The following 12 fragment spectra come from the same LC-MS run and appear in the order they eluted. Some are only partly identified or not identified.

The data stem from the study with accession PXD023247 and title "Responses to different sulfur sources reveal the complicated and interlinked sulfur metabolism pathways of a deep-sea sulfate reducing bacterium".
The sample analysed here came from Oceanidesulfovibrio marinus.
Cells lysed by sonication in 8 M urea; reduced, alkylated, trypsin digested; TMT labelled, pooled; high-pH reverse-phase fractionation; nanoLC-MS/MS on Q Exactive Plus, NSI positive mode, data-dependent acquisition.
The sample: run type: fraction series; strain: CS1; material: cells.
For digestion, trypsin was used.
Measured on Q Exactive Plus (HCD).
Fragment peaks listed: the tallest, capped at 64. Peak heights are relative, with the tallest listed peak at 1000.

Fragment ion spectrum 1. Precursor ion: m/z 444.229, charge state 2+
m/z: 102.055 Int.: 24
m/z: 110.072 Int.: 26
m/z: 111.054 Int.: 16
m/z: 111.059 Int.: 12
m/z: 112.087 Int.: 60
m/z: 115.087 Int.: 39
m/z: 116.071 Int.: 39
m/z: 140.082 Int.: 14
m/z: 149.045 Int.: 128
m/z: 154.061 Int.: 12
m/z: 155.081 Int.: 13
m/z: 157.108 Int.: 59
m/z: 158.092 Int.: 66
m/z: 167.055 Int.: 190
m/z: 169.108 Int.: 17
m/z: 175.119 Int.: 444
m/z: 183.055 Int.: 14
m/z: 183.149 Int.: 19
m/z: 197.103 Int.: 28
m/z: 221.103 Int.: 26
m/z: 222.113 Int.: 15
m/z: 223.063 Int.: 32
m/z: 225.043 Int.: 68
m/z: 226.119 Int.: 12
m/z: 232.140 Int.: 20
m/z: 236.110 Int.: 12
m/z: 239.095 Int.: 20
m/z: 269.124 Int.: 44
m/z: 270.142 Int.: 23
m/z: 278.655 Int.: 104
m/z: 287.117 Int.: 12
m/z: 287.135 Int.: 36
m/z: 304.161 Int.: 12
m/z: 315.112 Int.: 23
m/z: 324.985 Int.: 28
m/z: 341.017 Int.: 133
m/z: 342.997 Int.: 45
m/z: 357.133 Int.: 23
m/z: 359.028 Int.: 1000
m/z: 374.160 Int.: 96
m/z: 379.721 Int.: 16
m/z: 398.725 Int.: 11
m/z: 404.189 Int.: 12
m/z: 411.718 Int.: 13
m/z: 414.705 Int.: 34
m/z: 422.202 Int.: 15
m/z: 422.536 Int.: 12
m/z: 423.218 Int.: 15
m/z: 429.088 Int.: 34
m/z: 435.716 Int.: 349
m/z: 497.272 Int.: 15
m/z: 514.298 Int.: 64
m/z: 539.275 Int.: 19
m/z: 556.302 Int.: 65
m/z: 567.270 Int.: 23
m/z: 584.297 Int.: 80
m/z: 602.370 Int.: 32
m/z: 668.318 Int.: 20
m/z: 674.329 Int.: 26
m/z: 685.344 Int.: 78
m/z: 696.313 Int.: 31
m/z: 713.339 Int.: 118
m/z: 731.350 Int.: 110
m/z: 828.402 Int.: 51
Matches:
* RGC[Carbamidomethyl]PIER (prob. 99%)
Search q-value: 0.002
Fragment ions:
102.055: imm E
112.087: imm R-NH3
157.108: y1-H2O
158.092: y1-NH3
175.119: y1
197.103: b2-NH3
236.110: b4 2+
287.135: y2-NH3
304.161: y2
315.112: internal GC[Carbamidomethyl]P
357.133: b3-NH3
374.160: b3
435.716: p-NH3 2+
497.272: y4-NH3
514.298: y4
556.302: a5
567.270: b5-NH3
584.297: b5
674.329: y5
685.344: a6
696.313: b6-NH3
713.339: b6
731.350: y6

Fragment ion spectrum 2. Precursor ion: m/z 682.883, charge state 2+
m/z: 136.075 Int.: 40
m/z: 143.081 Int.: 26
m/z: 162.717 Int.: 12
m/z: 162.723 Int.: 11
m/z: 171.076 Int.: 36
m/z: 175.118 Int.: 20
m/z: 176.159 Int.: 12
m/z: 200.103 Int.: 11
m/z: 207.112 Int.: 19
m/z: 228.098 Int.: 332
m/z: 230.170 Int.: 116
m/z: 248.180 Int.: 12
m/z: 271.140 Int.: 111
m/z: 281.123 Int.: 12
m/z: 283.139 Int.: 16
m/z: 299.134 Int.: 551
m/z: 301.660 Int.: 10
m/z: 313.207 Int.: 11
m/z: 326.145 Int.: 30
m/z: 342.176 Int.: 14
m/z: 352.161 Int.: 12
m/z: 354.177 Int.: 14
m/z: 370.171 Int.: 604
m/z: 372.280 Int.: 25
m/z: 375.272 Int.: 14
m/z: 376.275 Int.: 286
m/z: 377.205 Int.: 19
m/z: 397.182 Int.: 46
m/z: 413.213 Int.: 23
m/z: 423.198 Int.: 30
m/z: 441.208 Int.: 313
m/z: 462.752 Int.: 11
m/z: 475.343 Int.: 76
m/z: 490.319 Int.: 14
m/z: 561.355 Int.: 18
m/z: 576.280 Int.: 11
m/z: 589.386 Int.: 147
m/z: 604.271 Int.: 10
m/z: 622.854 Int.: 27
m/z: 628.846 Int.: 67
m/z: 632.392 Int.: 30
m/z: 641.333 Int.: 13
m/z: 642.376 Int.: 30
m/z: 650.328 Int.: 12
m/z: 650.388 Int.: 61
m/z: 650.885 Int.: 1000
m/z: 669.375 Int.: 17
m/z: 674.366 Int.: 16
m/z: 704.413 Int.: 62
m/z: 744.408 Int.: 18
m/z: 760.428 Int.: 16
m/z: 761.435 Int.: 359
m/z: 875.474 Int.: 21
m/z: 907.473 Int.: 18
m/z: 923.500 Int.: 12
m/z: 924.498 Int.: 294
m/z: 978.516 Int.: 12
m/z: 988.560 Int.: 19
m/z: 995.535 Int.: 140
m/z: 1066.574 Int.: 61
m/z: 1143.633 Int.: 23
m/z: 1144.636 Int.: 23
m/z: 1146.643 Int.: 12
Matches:
* [TMT6plex]-M[Oxidation]INEAANK[TMT6plex] (prob. 90%)
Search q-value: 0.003
Cleavage: one end was not made by the enzyme
Fragment ions:
230.170: intact tag
376.275: y1
377.205: b1
490.319: y2
561.355: y3
632.392: y4
650.885: p-CH4SO 2+
669.375: b4-CH4SO
674.366: p-NH3 2+
744.408: y5-NH3
761.435: y5
875.474: y6
988.560: y7

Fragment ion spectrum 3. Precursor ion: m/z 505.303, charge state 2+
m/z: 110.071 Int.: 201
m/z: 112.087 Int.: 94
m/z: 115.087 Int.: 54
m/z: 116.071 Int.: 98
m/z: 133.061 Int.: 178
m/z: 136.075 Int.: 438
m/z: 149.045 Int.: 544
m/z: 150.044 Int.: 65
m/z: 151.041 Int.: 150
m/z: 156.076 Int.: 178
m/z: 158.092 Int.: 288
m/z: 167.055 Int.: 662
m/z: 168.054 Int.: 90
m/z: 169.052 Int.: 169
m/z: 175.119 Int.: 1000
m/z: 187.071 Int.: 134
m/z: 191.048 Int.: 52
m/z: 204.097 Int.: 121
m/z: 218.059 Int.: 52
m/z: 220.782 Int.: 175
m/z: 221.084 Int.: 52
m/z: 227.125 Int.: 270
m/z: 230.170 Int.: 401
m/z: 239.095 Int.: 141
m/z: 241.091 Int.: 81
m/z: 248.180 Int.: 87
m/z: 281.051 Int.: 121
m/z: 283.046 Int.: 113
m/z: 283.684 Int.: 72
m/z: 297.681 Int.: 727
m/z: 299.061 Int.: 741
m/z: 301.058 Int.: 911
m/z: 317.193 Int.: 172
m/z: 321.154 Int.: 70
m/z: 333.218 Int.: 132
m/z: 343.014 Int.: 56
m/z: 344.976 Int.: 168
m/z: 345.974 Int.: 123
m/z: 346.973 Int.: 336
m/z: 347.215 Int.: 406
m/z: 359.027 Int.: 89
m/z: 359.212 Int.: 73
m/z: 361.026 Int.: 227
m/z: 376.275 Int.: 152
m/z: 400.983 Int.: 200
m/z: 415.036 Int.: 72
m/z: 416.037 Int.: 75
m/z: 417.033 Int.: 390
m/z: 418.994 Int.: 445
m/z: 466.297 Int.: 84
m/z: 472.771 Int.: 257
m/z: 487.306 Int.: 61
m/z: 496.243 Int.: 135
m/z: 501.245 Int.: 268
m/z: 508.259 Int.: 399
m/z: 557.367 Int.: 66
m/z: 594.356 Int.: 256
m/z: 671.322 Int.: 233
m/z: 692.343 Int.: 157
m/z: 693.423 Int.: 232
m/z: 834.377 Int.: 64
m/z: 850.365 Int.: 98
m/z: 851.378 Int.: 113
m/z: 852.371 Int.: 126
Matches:
* [TMT6plex]-HVQVIAN (prob. 75%)
Fragment ions:
110.071: imm H
133.061: y1
187.071: y2-NH3
204.097: y2
230.170: intact tag
347.215: b4 2+
466.297: b2
594.356: b3
693.423: b4

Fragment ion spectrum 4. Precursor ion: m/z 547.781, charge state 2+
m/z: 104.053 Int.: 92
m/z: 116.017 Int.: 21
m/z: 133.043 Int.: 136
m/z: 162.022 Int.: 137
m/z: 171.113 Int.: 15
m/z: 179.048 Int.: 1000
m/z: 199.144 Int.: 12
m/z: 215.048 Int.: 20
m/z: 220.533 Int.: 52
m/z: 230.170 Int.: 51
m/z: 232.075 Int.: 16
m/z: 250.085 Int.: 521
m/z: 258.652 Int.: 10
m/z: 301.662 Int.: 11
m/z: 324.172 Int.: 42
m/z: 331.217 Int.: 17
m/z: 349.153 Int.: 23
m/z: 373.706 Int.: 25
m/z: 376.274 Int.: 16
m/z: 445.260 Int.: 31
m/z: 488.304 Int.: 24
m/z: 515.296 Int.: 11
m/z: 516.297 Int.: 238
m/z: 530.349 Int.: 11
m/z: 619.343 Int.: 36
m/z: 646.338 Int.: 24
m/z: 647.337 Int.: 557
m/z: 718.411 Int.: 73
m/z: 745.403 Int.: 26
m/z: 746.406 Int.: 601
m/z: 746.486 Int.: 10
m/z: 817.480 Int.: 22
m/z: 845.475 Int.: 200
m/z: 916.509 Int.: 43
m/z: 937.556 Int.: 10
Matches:
* [TMT6plex]-TNAMVVAC[Carbamidomethyl] (prob. 99%)
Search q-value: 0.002
Cleavage: one end was not made by the enzyme
Fragment ions:
104.053: imm M
133.043: imm C(cam)
171.113: internal VA
179.048: y1
199.144: internal VV
230.170: intact tag
232.075: y2-H2O
250.085: y2
331.217: b1
349.153: y3
445.260: b2
488.304: a3
516.297: b3
619.343: a4
647.337: b4
718.411: a5
746.406: b5
817.480: a6
845.475: b6
916.509: b7

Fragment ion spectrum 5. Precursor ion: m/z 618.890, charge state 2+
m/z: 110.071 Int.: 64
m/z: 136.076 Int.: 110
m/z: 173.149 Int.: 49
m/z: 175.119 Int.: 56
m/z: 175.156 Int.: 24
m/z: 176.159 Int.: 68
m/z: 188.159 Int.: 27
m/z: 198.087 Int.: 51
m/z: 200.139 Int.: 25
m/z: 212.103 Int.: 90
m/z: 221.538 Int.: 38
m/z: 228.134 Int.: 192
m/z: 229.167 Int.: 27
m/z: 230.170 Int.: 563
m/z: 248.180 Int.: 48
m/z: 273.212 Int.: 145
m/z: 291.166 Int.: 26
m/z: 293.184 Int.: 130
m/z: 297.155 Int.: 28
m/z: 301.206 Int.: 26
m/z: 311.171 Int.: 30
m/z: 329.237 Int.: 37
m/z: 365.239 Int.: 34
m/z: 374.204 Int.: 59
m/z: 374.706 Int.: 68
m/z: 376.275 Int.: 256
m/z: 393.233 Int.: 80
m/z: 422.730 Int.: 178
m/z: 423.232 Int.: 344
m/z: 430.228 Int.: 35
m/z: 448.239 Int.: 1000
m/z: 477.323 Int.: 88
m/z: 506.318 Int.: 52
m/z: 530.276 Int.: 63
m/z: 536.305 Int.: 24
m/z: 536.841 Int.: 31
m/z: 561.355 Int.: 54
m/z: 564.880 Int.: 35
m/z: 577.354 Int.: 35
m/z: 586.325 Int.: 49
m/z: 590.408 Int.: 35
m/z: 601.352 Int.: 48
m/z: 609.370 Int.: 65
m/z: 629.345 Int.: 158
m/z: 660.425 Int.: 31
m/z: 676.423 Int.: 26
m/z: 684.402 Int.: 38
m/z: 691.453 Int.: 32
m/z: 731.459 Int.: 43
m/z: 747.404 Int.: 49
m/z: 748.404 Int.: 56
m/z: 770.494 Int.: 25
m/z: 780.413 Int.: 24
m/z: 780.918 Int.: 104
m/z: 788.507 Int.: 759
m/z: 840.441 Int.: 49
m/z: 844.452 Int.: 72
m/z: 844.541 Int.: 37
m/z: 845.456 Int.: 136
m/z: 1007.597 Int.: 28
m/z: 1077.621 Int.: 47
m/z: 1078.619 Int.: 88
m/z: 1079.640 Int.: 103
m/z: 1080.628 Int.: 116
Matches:
* [TMT6plex]-YIAVGQK[TMT6plex] (prob. 65%)
Fragment ions:
136.076: imm Y
230.170: intact tag
365.239: a1
376.275: y1
393.233: b1
506.318: b2
561.355: y3
577.354: b3
660.425: y4
676.423: b4
731.459: y5
844.541: y6

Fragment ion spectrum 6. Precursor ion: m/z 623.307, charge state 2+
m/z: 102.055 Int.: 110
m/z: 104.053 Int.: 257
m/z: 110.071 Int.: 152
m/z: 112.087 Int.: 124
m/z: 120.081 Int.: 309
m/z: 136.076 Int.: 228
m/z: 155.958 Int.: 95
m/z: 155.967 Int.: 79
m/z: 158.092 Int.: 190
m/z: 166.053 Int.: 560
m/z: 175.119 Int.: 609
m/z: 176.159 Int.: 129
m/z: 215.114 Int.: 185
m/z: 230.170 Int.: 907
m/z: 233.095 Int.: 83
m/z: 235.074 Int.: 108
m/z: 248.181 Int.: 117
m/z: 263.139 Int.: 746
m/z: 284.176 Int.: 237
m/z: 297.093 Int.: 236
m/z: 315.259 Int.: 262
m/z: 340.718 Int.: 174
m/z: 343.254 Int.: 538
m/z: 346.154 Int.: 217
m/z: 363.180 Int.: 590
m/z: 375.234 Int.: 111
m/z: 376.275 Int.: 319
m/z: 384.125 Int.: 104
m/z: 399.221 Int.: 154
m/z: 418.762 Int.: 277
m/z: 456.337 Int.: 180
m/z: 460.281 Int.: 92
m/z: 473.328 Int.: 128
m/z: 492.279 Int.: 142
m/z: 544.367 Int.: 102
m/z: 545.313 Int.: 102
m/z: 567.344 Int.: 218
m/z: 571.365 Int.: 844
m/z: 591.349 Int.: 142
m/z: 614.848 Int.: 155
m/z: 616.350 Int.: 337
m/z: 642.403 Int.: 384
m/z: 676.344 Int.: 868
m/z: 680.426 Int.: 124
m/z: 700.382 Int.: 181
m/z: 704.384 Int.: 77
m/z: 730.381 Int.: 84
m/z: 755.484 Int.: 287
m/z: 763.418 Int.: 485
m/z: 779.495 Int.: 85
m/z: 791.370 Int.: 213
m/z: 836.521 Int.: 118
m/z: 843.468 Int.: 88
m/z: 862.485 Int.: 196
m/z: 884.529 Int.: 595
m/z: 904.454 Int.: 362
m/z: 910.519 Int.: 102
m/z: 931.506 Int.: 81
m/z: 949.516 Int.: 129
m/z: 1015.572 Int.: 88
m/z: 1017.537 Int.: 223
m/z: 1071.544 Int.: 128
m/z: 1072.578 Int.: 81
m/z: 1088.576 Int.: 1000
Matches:
* [TMT6plex]-VSEAFVSMM[Oxidation] (prob. 98%)
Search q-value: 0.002
Cleavage: one end was not made by the enzyme
Fragment ions:
102.055: imm E
104.053: imm M
120.081: imm F
166.053: y1
230.170: intact tag
233.095: y2-CH4SO
297.093: y2
384.125: y3
545.313: b3
616.350: b4
763.418: b5
862.485: b6
931.506: b7-H2O
949.516: b7

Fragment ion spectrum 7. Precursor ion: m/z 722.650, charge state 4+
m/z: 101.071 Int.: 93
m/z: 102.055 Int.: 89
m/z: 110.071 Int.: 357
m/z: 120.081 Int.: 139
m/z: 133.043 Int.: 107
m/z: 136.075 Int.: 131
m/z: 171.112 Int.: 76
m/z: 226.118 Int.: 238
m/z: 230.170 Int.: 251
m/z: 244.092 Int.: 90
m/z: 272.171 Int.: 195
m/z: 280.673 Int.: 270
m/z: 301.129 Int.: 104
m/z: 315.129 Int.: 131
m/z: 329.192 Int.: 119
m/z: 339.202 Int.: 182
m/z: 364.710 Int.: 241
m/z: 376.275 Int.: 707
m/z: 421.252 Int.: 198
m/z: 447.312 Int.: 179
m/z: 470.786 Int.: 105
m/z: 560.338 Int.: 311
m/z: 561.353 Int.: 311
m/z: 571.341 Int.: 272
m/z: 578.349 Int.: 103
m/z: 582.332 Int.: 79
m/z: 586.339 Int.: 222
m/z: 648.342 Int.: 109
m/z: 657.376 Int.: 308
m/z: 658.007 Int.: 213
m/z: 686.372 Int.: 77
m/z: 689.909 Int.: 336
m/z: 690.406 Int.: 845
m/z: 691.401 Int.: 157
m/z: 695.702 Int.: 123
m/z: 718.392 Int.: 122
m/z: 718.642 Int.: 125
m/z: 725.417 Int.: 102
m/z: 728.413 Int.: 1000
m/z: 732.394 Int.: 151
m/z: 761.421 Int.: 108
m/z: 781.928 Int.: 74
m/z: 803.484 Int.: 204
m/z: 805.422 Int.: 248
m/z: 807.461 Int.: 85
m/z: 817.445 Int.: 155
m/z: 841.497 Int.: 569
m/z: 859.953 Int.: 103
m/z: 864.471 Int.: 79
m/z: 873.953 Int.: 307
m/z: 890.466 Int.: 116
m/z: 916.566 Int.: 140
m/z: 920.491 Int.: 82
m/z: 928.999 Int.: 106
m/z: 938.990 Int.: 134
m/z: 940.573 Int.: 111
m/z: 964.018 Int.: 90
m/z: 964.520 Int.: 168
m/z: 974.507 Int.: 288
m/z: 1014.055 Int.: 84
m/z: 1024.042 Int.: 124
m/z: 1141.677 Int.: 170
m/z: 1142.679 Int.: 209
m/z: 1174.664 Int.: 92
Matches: no reliable match

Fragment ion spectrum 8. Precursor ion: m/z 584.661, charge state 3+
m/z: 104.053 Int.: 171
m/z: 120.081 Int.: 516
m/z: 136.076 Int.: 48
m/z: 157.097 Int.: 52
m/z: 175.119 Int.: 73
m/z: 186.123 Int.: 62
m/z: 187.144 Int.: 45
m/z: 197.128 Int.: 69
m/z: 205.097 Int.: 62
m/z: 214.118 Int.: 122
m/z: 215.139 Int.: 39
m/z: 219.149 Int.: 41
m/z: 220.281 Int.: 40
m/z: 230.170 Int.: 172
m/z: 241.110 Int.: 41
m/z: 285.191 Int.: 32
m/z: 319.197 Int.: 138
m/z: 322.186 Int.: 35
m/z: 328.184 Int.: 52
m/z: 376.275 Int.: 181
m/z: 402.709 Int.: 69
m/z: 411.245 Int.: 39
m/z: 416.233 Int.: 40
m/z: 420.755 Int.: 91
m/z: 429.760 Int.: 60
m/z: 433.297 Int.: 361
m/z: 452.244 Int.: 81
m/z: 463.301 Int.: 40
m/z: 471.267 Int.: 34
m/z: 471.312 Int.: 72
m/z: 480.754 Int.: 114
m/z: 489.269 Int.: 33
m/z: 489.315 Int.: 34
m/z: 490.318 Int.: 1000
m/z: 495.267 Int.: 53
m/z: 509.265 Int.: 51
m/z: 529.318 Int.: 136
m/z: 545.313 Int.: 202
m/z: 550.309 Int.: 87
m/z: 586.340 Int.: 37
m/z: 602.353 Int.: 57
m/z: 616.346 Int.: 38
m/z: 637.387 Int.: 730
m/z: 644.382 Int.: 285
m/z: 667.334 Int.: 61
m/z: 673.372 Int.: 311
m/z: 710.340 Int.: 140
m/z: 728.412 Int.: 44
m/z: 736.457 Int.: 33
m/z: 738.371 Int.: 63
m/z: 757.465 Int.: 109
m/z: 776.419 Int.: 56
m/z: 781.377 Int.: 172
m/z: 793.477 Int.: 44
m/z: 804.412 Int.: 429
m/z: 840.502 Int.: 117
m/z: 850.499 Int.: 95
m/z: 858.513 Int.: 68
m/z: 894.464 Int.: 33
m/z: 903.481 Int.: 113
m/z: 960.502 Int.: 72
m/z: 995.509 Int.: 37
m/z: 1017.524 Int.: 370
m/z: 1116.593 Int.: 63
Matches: no reliable match

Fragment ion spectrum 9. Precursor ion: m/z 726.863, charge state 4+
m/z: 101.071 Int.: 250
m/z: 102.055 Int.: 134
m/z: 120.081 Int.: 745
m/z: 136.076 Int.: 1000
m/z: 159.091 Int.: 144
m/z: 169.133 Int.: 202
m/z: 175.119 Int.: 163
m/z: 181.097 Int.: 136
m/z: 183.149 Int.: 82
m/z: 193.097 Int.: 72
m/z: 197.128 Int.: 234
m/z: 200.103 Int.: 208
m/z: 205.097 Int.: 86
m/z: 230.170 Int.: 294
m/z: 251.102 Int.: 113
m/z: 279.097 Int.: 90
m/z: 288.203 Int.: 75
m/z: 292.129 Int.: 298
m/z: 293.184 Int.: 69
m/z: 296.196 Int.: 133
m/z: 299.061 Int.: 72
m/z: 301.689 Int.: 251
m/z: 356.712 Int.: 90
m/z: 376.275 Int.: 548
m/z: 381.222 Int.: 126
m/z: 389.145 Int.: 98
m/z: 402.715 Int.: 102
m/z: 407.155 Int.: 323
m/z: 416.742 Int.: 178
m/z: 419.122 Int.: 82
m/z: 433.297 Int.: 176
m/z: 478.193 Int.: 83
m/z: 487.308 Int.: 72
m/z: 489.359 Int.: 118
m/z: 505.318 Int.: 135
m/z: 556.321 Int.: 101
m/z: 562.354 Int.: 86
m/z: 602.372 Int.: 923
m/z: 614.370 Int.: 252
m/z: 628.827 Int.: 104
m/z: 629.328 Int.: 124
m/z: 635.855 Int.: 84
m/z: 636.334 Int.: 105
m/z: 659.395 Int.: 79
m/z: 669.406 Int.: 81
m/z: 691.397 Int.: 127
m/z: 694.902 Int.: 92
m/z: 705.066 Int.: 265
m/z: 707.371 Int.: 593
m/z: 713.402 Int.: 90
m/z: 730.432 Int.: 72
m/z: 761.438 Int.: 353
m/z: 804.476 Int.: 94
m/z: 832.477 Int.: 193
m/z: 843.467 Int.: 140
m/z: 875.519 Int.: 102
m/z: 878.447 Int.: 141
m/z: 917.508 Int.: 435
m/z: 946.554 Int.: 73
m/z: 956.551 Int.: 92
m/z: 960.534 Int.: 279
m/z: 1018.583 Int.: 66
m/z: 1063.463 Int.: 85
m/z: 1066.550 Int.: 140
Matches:
* [TMT6plex]-YWGAPIPVVYC[Carbamidomethyl]EEC[Carbamidomethyl]GYQPEK[TMT6plex] picked at isotope +1 (prob. 90%)
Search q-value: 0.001
Fragment ions:
101.071: imm Q
102.055: imm E
136.076: imm Y
159.091: imm W
230.170: intact tag
296.196: internal PVV
301.689: y3 2+
356.712: y4-H2O 2+
376.275: y1
419.122: internal C[Carbamidomethyl]EE
487.308: y2-H2O
505.318: y2
602.372: y3
636.334: b3
707.371: b4
713.402: y4-NH3
730.432: y4
917.508: b6

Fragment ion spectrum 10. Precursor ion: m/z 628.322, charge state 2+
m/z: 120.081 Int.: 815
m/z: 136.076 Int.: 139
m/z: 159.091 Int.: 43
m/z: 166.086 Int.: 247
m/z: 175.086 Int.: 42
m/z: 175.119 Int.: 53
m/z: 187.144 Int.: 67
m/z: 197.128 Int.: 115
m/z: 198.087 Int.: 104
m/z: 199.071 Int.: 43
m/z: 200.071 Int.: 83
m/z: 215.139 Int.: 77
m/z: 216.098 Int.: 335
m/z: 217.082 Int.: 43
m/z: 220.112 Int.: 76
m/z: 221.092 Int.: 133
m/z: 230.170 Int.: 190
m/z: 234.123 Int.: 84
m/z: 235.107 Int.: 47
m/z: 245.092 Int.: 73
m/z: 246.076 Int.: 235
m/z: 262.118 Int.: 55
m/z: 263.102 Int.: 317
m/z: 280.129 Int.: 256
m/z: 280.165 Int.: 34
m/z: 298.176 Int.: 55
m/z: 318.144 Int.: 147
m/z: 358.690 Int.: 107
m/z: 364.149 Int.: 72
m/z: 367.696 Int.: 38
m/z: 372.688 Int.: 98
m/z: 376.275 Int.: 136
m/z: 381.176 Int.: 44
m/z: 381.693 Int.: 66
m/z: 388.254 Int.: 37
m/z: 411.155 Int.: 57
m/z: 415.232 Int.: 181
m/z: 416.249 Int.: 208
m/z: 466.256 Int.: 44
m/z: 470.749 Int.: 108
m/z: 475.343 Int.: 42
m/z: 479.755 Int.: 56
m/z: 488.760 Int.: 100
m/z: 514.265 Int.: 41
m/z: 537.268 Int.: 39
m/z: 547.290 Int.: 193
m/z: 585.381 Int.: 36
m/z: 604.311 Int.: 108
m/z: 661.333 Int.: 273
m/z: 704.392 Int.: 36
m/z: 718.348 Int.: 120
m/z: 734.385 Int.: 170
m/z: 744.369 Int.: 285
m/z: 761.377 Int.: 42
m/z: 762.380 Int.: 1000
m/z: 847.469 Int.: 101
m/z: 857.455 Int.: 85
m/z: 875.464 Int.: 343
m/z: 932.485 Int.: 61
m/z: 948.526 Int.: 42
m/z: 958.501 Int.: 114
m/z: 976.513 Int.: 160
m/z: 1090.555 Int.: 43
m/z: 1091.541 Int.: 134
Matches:
* [TMT6plex]-WMGGTLTNF (prob. 99%)
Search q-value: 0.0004
Cleavage: one end was not made by the enzyme
Fragment ions:
120.081: imm F
159.091: imm W
166.086: y1
187.144: internal TL-CO
197.128: internal TL-H2O
198.087: internal TN-H2O
215.139: internal TL
216.098: internal TN
230.170: intact tag
262.118: y2-H2O
263.102: y2-NH3
280.129: y2
364.149: y3-NH3
381.176: y3
388.254: a1
416.249: b1
547.290: b2
604.311: b3
661.333: b4
734.385: a5
744.369: b5-H2O
762.380: b5
847.469: a6
857.455: b6-H2O
875.464: b6
958.501: b7-H2O
976.513: b7
1090.555: b8

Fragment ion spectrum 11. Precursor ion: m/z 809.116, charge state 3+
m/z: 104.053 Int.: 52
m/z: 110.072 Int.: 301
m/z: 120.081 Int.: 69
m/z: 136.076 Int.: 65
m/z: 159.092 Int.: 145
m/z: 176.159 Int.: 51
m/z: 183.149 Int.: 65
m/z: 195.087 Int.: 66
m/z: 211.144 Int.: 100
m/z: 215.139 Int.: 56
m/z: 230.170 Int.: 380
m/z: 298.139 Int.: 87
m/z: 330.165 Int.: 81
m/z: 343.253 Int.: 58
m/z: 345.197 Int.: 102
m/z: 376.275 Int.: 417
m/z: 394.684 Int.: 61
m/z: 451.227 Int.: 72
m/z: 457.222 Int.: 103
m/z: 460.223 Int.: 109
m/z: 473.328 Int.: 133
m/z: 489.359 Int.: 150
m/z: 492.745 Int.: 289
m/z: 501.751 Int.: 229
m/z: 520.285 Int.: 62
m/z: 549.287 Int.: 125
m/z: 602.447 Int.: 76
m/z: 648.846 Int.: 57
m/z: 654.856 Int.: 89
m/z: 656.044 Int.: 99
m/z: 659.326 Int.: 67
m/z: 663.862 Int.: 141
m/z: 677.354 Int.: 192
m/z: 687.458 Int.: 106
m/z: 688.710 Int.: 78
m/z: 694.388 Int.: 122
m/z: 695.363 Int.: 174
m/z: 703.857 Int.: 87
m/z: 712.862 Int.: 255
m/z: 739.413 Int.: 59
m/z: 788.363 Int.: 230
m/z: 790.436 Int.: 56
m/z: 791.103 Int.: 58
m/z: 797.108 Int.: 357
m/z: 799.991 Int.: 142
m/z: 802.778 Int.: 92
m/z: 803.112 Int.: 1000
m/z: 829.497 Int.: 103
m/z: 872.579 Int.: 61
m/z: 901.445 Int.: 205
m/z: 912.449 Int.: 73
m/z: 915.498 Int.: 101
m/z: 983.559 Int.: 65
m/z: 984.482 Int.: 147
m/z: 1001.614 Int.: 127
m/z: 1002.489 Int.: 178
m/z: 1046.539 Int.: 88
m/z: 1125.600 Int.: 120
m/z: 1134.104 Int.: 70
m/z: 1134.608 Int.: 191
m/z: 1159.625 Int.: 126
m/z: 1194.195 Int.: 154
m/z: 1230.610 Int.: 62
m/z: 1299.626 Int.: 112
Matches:
* [TMT6plex]-DDMK[TMT6plex]PILDEAAQIIK[TMT6plex] and a calcium ion in place of two protons (+37.947 Da), position not fixed by the fragments (prob. 90%)
Fragment ions:
104.053: imm M
230.170: intact tag
345.197: b1
376.275: y1
460.223: b2
489.359: y2
602.447: y3
656.044: y13 3+
694.388: y14 3+
703.857: b8-H2O 2+
712.862: b8 2+
739.413: y11 2+
803.112: p-H2O 3+
872.579: y6
912.449: b12 2+
983.559: y13 2+
1001.614: y7

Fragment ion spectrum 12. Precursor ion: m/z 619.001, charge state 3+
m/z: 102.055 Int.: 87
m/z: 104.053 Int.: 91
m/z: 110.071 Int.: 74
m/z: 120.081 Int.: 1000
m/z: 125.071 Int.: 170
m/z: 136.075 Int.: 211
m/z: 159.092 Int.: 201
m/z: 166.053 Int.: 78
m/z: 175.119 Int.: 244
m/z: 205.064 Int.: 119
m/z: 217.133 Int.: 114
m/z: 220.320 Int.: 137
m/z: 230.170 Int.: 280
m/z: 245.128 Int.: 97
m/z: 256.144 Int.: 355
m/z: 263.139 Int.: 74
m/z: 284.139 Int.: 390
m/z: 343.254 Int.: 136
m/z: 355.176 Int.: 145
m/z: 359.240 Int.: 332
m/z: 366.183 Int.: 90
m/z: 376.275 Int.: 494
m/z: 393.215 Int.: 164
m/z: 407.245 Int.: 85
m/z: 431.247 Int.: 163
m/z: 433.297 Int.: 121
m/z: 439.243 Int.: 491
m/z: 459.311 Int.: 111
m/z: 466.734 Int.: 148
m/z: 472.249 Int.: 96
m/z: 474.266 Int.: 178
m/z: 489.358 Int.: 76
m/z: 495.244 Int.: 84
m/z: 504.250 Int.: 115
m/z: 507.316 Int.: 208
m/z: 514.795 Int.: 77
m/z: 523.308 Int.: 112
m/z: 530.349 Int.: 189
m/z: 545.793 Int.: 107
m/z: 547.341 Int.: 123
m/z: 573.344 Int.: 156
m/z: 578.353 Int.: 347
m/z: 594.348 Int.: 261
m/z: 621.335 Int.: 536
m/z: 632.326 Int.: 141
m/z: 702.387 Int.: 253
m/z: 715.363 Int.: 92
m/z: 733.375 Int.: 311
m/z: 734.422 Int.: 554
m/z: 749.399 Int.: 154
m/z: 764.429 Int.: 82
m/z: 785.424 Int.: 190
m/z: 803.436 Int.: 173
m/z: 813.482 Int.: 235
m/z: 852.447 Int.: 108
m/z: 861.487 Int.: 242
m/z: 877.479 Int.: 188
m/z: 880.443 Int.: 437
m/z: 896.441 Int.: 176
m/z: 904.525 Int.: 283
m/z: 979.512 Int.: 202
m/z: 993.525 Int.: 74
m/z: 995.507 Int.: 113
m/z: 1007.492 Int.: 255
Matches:
* [TMT6plex]-ITEETM[Oxidation]GLLFDLAR picked at isotope +1 (prob. 99%)
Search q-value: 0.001
Fragment ions:
102.055: imm E
104.053: imm M
120.081: imm F
175.119: y1
230.170: intact tag
343.254: b1
359.240: y3
474.266: y4
573.344: b3
621.335: y5
632.326: y11-H2O 2+
702.387: b4
734.422: y6
785.424: b5-H2O
803.436: b5
904.525: y8
1007.492: b7